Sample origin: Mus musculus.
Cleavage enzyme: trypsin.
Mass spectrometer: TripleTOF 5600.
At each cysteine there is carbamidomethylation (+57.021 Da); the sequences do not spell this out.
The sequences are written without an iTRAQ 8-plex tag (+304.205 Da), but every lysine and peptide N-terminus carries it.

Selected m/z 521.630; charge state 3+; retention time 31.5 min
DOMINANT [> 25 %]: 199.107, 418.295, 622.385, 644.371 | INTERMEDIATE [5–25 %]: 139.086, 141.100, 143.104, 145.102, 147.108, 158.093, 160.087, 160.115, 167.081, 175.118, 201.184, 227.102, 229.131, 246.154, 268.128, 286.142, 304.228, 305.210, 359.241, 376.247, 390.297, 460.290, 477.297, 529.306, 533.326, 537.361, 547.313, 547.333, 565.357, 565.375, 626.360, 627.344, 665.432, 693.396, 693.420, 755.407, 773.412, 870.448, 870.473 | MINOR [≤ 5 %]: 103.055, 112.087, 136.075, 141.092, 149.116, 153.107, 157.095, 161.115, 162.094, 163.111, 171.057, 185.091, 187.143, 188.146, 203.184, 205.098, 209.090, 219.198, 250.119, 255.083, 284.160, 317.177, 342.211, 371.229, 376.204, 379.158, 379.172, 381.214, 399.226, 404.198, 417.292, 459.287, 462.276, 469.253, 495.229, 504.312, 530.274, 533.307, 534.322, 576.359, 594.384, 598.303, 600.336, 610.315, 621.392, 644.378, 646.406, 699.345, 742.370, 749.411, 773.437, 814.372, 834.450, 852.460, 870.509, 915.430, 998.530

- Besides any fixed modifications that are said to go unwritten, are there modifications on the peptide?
  No, there is none to report.

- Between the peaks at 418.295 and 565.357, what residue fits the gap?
  Subtraction gives 147.062, which matches the residue mass of phenylalanine (F) (147.068).

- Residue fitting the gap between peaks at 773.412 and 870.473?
  That is a gap of 97.061, so it matches proline (P) (residue mass 97.053).

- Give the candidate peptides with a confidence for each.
  LFGAPEPSTIAR (99%)

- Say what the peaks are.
  644.371  y6
418.295  b1
622.385  b3
199.107  int(PE-CO)
693.420  b4
870.473  y8
547.313  y5
175.118  y1
227.102  int(PE)
305.210  cleaved tag
565.357  b2
390.297  a1
460.290  y4
158.093  y1-NH3
773.412  y7
626.360  y6-H2O
229.131  y2-NH3
755.407  y7-H2O
167.081  int(PS-H2O)
246.154  y2
537.361  a2
359.241  y3
627.344  y6-NH3
529.306  y5-H2O
157.095  int(PS-CO)
205.098  int(FG)
185.091  int(PS)
852.460  y8-H2O
998.530  y10
342.211  y3-NH3
594.384  a3
112.087  immonium R-NH3
209.090  int(PE-H2O)

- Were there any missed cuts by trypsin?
  None present.

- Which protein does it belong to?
  La-related protein 1 (Larp1, Q6ZQ58), residues 731 to 742.